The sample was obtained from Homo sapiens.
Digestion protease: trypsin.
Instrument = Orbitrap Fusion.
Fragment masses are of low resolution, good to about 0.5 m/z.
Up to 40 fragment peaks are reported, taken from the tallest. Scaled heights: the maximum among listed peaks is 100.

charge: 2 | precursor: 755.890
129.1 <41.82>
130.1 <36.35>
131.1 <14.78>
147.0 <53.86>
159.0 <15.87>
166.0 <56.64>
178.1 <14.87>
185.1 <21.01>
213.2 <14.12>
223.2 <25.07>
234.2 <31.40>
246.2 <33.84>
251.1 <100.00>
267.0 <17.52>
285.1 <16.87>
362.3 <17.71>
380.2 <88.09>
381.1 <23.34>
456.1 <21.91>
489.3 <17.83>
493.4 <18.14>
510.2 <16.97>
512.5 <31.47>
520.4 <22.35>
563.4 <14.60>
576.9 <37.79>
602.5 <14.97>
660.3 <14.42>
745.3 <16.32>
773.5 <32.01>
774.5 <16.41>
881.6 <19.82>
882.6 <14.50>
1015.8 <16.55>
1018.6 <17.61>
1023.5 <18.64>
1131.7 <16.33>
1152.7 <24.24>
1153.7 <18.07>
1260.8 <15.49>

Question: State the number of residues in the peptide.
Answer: It contains 12 residues.

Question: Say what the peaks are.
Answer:
147.0 → y1 +K
246.2 → y2 +V
881.6 → y7
1018.6 → y8 +H
510.2 → y8²⁺
1131.7 → y9 +L
1260.8 → y10 +E
251.1 → b2 +IH
380.2 → b3 +E
493.4 → b4 +L
1023.5 → b8
512.5 → b8²⁺
1152.7 → b9 +E
576.9 → b9²⁺
129.1 → y1-H2O
362.3 → b3-H2O
223.2 → a2
602.5 → a5
381.1 → b3 13C
1153.7 → b9 13C

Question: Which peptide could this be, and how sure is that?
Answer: IHELHFMDELVK
Chance of being right: 0.99

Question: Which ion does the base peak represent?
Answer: The signal at m/z 251.1 is annotated b2: the first 2 residues (IH), charge 1+.

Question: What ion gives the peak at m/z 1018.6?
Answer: m/z 1018.6 is due to y8, that is, the last 8 residues (HFMDELVK), charge 1+.

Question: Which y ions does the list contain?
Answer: y1, y2, y7, y8, y9 and y10.

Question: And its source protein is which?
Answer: WD repeat-containing protein 62 (WDR62, O43379), residues 518 to 529.